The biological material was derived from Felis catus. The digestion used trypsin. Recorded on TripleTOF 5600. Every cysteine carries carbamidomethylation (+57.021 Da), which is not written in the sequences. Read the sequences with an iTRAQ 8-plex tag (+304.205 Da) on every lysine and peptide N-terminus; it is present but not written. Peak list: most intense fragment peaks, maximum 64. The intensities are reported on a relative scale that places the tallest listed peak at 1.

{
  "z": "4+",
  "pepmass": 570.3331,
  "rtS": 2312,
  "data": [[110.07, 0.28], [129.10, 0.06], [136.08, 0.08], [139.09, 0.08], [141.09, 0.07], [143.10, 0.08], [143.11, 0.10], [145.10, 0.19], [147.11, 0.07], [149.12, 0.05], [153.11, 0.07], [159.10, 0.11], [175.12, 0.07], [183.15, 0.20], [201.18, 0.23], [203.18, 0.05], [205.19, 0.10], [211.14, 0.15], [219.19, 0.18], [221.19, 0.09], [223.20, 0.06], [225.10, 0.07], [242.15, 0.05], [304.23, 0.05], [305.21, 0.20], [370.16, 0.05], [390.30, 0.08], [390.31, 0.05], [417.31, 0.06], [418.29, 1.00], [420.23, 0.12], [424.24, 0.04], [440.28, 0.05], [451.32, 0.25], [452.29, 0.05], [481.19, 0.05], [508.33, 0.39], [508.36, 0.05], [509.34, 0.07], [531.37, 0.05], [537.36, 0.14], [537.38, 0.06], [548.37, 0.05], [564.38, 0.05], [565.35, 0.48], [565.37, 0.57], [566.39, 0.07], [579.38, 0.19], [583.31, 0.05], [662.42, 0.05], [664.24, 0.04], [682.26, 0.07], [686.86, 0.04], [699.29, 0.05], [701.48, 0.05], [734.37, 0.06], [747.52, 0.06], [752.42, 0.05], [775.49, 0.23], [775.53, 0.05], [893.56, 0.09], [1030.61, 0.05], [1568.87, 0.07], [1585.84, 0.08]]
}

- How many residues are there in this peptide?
  Number of residues: 15.

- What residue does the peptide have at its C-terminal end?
  Residue: lysine (K).

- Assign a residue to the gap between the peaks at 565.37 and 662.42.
  A difference of 97.05 is observed; it matches proline (P), residue mass 97.05.

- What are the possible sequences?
  LFPLIQTMHSNLAGK
Conf.: near certain, 99%
Other contenders: nothing close

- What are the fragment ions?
  418.29 is b1+; 565.37 is b2+; 508.33 is y2+; 110.07 is imm. H; 451.32 is y1+; 775.49 is b4+; 183.15 is int. PL-CO; 579.38 is y3+; 211.14 is int. PL; 390.30 is a1+; 1568.87 is b11-H2O+; 537.38 is a2+; 662.42 is b3+; 1030.61 is y7+; 752.42 is y11++; 242.15 is int. IQ; 452.29 is int. PLIQ; 686.86 is y10-H2O++